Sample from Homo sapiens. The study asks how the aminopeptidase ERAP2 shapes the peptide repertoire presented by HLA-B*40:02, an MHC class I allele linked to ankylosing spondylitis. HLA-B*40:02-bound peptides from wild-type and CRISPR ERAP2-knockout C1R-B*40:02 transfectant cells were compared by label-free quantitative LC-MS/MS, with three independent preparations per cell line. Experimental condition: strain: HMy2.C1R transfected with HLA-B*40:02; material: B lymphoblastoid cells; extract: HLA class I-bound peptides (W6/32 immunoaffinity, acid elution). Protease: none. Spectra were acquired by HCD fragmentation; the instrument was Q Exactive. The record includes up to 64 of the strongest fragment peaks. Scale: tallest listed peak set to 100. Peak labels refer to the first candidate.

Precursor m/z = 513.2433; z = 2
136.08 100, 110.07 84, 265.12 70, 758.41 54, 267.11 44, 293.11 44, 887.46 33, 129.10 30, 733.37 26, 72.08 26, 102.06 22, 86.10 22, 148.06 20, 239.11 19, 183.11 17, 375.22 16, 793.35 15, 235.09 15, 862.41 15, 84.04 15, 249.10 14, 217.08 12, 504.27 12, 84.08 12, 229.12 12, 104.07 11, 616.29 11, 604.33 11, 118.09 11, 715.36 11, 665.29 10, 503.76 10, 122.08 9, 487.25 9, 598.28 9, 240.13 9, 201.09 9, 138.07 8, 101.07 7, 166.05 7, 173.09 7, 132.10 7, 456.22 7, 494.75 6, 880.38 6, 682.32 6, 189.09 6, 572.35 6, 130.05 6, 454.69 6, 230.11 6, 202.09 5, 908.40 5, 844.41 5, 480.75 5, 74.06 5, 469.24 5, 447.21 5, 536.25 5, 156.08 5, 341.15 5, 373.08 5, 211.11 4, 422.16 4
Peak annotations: y1 at 118.09, y3 at 375.22, y5 at 604.33, y6 at 733.37, y7 at 862.41, b2 at 293.11, b3 at 422.16, b7 at 908.40, y2-H2O at 229.12, y6-H2O at 715.36, y7-H2O at 844.41, a2 at 265.12, internal-ETQK at 487.25, imm. V at 72.08, imm. T at 74.06, imm. E-H2O at 84.04, imm. K-NH3 at 84.08, imm. Q at 101.07, imm. E at 102.06, imm. Y at 136.08
Likeliest peptide: YEETQKEV [very strong]
PTMs: none
Theoretical neutral mass: 1024.4713 Da
Matched intensity: 42%
Cleavages seen: 5 of 7
Observed mass: 1024.472 Da
Order not shown by the fragments: T4-Q5, K6-E7